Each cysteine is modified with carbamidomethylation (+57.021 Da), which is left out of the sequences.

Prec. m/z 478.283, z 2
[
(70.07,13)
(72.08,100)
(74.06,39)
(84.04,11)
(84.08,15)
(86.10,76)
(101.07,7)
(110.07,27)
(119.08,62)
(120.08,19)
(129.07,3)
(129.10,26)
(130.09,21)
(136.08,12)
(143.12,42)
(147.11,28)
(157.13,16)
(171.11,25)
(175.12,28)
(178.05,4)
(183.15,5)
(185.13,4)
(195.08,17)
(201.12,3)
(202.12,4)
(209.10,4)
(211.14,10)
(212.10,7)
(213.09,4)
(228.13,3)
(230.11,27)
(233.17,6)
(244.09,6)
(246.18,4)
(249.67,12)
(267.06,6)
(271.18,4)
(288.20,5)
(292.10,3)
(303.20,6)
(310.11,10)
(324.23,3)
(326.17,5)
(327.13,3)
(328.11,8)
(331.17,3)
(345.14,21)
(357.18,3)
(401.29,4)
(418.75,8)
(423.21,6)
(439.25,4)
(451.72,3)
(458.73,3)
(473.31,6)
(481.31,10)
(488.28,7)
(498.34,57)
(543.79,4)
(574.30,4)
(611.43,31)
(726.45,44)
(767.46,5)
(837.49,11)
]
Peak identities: 175.12 -> y1; 288.20 -> y2; 401.29 -> y3; 498.34 -> y4; 249.67 -> y4^2; 611.43 -> y5; 726.45 -> y6; 230.11 -> b2; 345.14 -> b3; 271.18 -> y2-NH3; 481.31 -> y4-NH3; 837.49 -> y7-NH3; 418.75 -> y7-H2O^2; 212.10 -> b2-H2O; 213.09 -> b2-NH3; 327.13 -> b3-H2O; 328.11 -> b3-NH3; 74.06 -> a1; 202.12 -> a2; 183.15 -> int(LP-CO); 211.14 -> int(LP); 244.09 -> int(QD); 324.23 -> int(LPL); 326.17 -> int(DLP); 357.18 -> int(QDL); 70.07 -> immonium P; 84.04 -> immonium Q-NH3; 86.10 -> immonium L/I; 101.07 -> immonium Q
Sequence: TQDLPLIR
Assignment confidence: high
Mods: none
Chemical formula: C42H74N12O13
Monoisotopic mass: 954.5498 Da
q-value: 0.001
Observed mass: 954.551 Da
Stretches of unproven order: T1-Q2

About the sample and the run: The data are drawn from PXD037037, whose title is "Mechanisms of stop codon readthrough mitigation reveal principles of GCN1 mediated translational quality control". Organisms in this study: Caenorhabditis elegans and Homo sapiens. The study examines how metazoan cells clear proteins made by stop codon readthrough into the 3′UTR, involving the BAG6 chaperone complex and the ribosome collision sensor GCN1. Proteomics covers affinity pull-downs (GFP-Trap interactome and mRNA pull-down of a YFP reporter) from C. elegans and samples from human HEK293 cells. The protease here was trypsin. Mass spectrometer: Q Exactive HF. Fragmentation method: HCD.